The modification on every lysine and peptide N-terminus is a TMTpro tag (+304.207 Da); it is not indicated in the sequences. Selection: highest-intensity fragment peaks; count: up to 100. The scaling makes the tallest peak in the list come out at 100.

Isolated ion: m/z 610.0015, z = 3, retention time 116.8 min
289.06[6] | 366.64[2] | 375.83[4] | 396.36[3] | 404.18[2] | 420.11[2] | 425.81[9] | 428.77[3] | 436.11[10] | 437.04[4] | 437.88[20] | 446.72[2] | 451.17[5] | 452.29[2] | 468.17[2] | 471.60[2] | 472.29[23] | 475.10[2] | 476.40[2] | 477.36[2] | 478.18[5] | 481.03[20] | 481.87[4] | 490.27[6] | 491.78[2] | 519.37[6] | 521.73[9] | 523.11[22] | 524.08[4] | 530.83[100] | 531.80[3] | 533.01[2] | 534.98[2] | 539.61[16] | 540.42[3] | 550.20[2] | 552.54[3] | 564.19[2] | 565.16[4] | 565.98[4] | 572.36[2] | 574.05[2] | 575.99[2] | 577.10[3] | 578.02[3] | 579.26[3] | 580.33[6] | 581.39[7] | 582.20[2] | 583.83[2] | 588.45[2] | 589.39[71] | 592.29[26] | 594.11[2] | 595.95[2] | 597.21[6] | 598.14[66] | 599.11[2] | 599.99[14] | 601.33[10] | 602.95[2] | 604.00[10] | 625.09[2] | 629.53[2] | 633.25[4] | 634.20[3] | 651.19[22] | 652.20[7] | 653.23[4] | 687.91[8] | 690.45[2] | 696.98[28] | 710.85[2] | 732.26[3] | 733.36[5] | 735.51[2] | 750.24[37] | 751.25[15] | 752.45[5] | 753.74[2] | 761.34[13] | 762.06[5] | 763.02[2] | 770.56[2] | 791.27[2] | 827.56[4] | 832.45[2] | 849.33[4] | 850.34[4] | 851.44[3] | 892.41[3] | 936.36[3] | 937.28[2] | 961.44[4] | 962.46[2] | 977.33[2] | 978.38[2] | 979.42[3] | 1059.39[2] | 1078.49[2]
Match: VTQGTTSVVQSFNR, almost certain
Mods: only the fixed ones
Formula: C72[13C]7H131N21[15N]2O26
Precursor mass error: +0.8 ppm
Explained intensity: 60%
Backbone bonds with an ion: 10 of 13
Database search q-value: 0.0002
Order taken from the database: V1-Q3, N13-R14
Peak identities:
| m/z | ion |
|---|---|
| 289.06 | y2 |
| 436.11 | y3 |
| 437.04 | y3+i |
| 481.03 | b7-18(2+) |
| 523.11 | y4 |
| 524.08 | y4+i |
| 530.83 | b8-18(2+) |
| 539.61 | b8(2+) |
| 589.39 | b9(2+) |
| 598.14 | y11(2+) |
| 604.00 | parent-18(3+) |
| 651.19 | y5 |
| 652.20 | y5+i |
| 690.45 | b4 |
| 696.98 | b11(2+) |
| 750.24 | y6 |
| 751.25 | y6+i |
| 761.34 | b12-18(2+) |
| 791.27 | b5 |
| 849.33 | y7 |
| 892.41 | b6 |
| 936.36 | y8 |
| 937.28 | y8+i |
| 979.42 | b7 |
| 1078.49 | b8 |

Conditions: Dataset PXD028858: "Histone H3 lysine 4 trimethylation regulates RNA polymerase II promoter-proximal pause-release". The sample was obtained from Mus musculus. Recorded for this sample: strain: E14 embryonic stem cells, DPY30-mAID; material: cells; extract: immunoprecipitate; mixed conditions: vehicle (DMSO) 0 h and auxin 8 h; anti-RNA polymerase II and IgG control pull-downs. The peptides come from proteins digested with trypsin. For these measurements the instrument was Orbitrap Fusion Lumos and fragmentation was done by CID. Fragment masses are of low resolution, good to about 0.5 m/z.